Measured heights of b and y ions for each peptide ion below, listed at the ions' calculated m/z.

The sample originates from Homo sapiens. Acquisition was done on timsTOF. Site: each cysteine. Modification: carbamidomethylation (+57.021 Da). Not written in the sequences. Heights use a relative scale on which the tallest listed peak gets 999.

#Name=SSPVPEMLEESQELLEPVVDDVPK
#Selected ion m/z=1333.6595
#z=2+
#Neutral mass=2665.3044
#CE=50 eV
m/z|rel_int|Annotation
1567.821|450|y14
1556.715|362|b14
1314.588|999|b12
1223.688|714|y11
1110.604|494|y10
997.520|823|y9
868.477|516|y8
841.412|417|b8
672.356|450|y6
343.234|900|y3

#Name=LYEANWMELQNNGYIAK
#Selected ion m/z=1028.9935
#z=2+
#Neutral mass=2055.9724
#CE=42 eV
m/z|rel_int|Annotation
1392.625|638|b11
1280.630|468|y11
1150.524|393|b9
1149.590|531|y10
1037.440|829|b8
1020.547|330|y9
907.463|935|y8
779.405|797|y7
777.357|957|b6
665.362|414|y6
591.277|819|b5
551.319|999|y5
477.234|670|b4
218.150|957|y2

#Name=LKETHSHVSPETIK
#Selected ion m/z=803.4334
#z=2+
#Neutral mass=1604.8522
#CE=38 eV
m/z|rel_int|Annotation
1134.590|500|y10
1019.527|749|b9
932.495|977|b8
910.499|478|y8
833.426|923|b7
773.440|380|y7
674.372|315|y6
609.336|630|b5
587.340|727|y5
472.277|999|b4

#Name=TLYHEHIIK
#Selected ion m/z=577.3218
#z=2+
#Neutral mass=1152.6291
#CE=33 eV
m/z|rel_int|Annotation
1007.531|360|b8
939.505|432|y7
894.447|459|b7
781.363|873|b6
776.441|369|y6
644.304|315|b5
639.382|459|y5
515.261|999|b4
510.340|513|y4
260.197|900|y2

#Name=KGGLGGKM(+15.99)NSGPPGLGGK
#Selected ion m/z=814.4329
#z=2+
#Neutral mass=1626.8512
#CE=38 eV
m/z|rel_int|Annotation
1481.753|166|b17
1367.710|250|b15
1272.636|401|y14
1254.626|242|b14
1100.552|704|b12
1003.499|394|b11
883.463|333|y10
528.314|855|y6
374.240|643|y4
261.156|999|y3

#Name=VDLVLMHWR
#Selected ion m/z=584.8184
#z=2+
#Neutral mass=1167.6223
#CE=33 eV
m/z|rel_int|Annotation
1069.561|217|y8
994.518|156|b8
954.534|211|y7
841.450|790|y6
742.382|999|y5
671.380|145|b6
629.298|562|y4
540.339|102|b5
498.257|390|y3
427.255|497|b4
361.198|148|y2
328.187|519|b3
215.103|159|b2

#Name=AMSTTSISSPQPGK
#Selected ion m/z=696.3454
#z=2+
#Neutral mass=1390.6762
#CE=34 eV
m/z|rel_int|Annotation
1320.646|89|y13
1245.578|70|b13
1189.606|156|y12
1102.574|220|y11
1091.504|56|b11
1001.526|200|y10
900.479|89|y9
866.392|99|b9
813.446|295|y8
779.360|46|b8
700.362|999|y7
692.328|110|b7
613.330|350|y6
579.244|174|b6
526.298|477|y5
492.212|182|b5
301.187|469|y3
290.117|231|b3
203.085|126|b2

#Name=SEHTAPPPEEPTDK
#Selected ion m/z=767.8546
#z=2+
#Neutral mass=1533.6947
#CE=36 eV
m/z|rel_int|Annotation
1075.469|376|b10
1009.484|504|y9
589.283|999|y5
526.226|615|b5
460.240|922|y4
363.187|879|y3

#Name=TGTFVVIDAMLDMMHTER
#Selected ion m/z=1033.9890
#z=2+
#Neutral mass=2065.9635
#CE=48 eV
m/z|rel_int|Annotation
1561.717|204|y13
1462.649|210|y12
1394.669|187|b13
1349.565|199|y11
1234.538|290|y10
1163.501|522|y9
1148.602|182|b11
1035.518|676|b10
1032.460|471|y8
919.376|539|y7
904.477|267|b9
833.440|500|b8
804.349|340|y6
718.413|488|b7
673.309|386|y5
605.329|272|b6
542.268|369|y4
506.261|573|b5
407.193|255|b4
405.209|818|y3
304.162|999|y2
260.124|403|b3